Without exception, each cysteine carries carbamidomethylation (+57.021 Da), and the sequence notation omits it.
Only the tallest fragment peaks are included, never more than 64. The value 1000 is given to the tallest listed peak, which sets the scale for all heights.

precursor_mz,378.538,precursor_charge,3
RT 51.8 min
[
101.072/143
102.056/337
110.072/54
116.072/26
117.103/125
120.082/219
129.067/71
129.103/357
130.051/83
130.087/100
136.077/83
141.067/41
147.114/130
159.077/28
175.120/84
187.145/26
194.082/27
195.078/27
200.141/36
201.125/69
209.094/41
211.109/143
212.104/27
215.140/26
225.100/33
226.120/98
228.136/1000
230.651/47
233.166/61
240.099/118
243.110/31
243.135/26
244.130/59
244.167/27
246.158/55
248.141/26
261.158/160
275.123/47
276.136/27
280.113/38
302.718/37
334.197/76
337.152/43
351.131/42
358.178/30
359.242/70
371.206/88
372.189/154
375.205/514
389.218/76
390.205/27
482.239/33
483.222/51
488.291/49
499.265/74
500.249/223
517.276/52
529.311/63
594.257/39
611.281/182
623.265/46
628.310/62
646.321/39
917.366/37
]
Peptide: VQFLEQQNK
ID confidence: very high
Formula: C50H80N14O16
Share of listed intensity explained: 67%
Cleavages seen: 7 of 8
Source protein: Keratin, type II cytoskeletal 4 (KRT4, P19013)
Location: 155-163
Interpreted peaks: 101.072: immonium Q, 102.056: immonium E, 120.082: immonium F, 129.103: y1-H2O, 130.087: y1-NH3, 147.114: y1, 200.141: a2, 211.109: b2-NH3, 215.140: internal LE-CO, 228.136: b2, 243.110: internal QN, 243.135: internal LE, 244.130: y2-NH3, 248.141: internal QF-CO, 261.158: y2, 276.136: internal QF, 358.178: b3-NH3, 371.206: y3-H2O, 372.189: y3-NH3, 375.205: b3, 389.218: y3, 390.205: internal FLE, 488.291: b4, 499.265: y4-H2O, 500.249: y4-NH3, 517.276: y4, 628.310: y5-H2O, 646.321: y5

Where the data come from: Species: Homo sapiens. Sample details: material: saliva; clinical group: healthy. Digested with trypsin. Tandem mass spectra were obtained by HCD.